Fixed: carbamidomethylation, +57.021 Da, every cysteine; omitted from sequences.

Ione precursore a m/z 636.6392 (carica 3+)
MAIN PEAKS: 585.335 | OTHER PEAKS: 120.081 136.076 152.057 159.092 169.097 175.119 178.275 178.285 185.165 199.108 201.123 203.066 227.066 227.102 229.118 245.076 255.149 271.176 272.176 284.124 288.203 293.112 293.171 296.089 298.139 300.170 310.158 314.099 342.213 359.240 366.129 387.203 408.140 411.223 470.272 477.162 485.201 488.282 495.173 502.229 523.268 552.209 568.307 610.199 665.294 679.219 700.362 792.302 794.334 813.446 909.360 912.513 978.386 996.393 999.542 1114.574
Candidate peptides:
  WISDYEDSVLDPEALR	0.99
Calculated monoisotopic mass: 1906.8949 Da
Explained intensity: 85%
Bonds covered: 14 of 15
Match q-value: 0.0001
Protein match: Ribosomal RNA-processing protein 7 homolog A (Rrp7a, Q9D1C9)
Precursor neutral mass: 1906.896 Da
Fragment ions: 175.119 is y1+; 288.203 is y2+; 359.240 is y3+; 488.282 is y4+; 585.335 is y5+; 293.171 is y5++; 700.362 is y6+; 813.446 is y7+; 912.513 is y8+; 999.542 is y9+; 1114.574 is y10+; 300.170 is b2+; 387.203 is b3+; 502.229 is b4+; 665.294 is b5+; 794.334 is b6+; 909.360 is b7+; 996.393 is b8+; 271.176 is y2-NH3+; 342.213 is y3-NH3+; 470.272 is y4-H2O+; 568.307 is y5-NH3+; 978.386 is b8-H2O+; 272.176 is a2+; 199.108 is int PE-CO; 201.123 is int IS; 203.066 is int SD; 227.066 is int ED-H2O; 227.102 is int PE; 229.118 is int LD; 245.076 is int ED; 293.112 is int YE; 298.139 is int PEA; 366.129 is int SDY; 408.140 is int DYE; 411.223 is int PEAL; 495.173 is int SDYE; 136.076 is imm(Y); 159.092 is imm(W)

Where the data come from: Organism(s): Mus musculus. The protein sample was treated with trypsin for digestion. The peptide ions were fragmented by HCD; the mass spectrometer was LTQ Orbitrap.